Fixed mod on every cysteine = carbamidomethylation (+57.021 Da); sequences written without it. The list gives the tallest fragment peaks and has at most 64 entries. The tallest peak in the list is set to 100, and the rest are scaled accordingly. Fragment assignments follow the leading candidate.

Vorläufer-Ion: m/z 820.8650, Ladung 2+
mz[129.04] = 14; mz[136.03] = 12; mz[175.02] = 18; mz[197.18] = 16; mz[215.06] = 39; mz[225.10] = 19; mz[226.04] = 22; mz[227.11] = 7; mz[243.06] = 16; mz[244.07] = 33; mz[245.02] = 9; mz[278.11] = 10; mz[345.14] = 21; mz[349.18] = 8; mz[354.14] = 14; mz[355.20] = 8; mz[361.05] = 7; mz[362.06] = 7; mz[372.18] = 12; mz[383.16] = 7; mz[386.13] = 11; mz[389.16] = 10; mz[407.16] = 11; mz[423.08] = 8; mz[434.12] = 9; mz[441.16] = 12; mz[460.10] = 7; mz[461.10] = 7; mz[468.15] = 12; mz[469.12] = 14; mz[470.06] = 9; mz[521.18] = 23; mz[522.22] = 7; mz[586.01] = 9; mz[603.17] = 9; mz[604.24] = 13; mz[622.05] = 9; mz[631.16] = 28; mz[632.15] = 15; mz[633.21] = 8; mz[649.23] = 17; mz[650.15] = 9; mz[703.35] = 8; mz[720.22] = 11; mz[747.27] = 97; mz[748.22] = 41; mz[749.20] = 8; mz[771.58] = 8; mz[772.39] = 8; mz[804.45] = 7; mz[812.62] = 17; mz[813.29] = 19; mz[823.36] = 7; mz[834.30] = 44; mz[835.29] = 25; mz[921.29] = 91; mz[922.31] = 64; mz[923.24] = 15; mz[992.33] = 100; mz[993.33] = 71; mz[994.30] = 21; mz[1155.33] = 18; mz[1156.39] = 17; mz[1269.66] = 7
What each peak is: 175.02 = y(1) +R, 434.12 = y(3) +CV, 521.18 = y(4) +S, 747.27 = y(6) +PE, 834.30 = y(7) +S, 921.29 = y(8) +S, 461.10 = y(8)++, 992.33 = y(9) +A, 1155.33 = y(10) +Y, 1269.66 = y(11) +N, 243.06 = b(2) +EL, 372.18 = b(3) +E, 649.23 = b(5) +NY, 720.22 = b(6) +A, 225.10 = b(2)-H2O, 226.04 = b(2)-NH3, 354.14 = b(3)-H2O, 468.15 = b(4)-H2O, 469.12 = b(4)-NH3, 631.16 = b(5)-H2O, 703.35 = b(6)-NH3, 215.06 = a(2), 136.03 = imm(Y), 522.22 = y(4) 13C, 748.22 = y(6) 13C, 835.29 = y(7) 13C, 922.31 = y(8) 13C, 993.33 = y(9) 13C
Ranked matches:
1) ELENYASSPESCVR: almost certain
Modifications: only the fixed ones
Monoisotopic mass: 1639.7148 Da
Bonds covered: 10 of 13
Species: Drosophila melanogaster
Precursor neutral mass: 1639.715 Da
Stretches of unproven order: E1-L2, P9-E10, C12-V13

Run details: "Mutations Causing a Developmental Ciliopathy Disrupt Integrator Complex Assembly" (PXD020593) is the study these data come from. Species in the dataset: Drosophila melanogaster and Homo sapiens. The sample: strain: S2. Digestion was done with trypsin. Instrument = Orbitrap Fusion. Fragment m/z values are accurate only to about 0.5.